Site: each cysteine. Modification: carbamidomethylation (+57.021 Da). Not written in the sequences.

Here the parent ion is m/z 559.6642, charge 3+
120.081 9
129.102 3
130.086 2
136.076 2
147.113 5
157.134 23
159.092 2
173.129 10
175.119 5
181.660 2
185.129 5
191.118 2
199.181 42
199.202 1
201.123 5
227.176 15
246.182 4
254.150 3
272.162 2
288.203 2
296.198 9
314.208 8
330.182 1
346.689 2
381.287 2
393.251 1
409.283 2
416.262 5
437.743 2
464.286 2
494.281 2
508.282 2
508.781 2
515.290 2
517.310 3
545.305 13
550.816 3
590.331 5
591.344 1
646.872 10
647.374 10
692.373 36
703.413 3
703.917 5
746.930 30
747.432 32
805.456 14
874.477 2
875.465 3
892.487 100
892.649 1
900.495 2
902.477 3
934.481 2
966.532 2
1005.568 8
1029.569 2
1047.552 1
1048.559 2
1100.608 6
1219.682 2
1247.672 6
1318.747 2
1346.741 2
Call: AISLIGRPLYEAFVK
Probability correct: 99%
Other contenders: nothing close
Theoretical neutral mass: 1675.9661 Da; Precursor mass error: +2.8 ppm; From protein: UDP-galactopyranose mutase (glf, P9WIQ1); Residues: 145-159; Protein's organism: Mycobacterium tuberculosis; Measured neutral mass: 1675.971 Da; Order not shown by the fragments: A1-I2, G6-R7, P8-E11
Matched peaks: 747.432 -> y13²⁺+i, 746.930 -> y13²⁺, 157.134 -> a2, 647.374 -> y11²⁺+i, 646.872 -> y11²⁺, 120.081 -> immonium F, 147.113 -> y1, 703.917 -> y12²⁺+i, 185.129 -> b2, 590.331 -> y10²⁺, 246.182 -> y2, 703.413 -> y12²⁺, 254.150 -> b3-H2O, 129.102 -> y1-H2O, 272.162 -> b3, 130.086 -> y1-NH3, 464.286 -> y4, 966.532 -> y8, 136.076 -> immonium Y, 393.251 -> y3
Probable co-eluting peptide: LLSLFEQLR, 2+, precursor 559.83. Ions: 175.119 -> y1, 227.176 -> b2, 288.203 -> y2, 314.208 -> b3, 416.262 -> y3, 545.305 -> y4, 692.373 -> y5, 805.456 -> y6, 892.487 -> y7, 1005.568 -> y8

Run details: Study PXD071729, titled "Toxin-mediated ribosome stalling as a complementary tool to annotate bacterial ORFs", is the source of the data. The sample material stems from Mycobacterium tuberculosis H37Rv. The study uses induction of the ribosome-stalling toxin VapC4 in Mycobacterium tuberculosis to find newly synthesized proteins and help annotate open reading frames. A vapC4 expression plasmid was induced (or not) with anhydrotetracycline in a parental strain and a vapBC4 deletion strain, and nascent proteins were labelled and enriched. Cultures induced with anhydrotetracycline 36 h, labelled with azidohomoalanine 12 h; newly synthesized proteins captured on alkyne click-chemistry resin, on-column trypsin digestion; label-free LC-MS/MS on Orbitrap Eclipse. Peptides were produced with trypsin as the protease. Source instrument: Orbitrap Eclipse.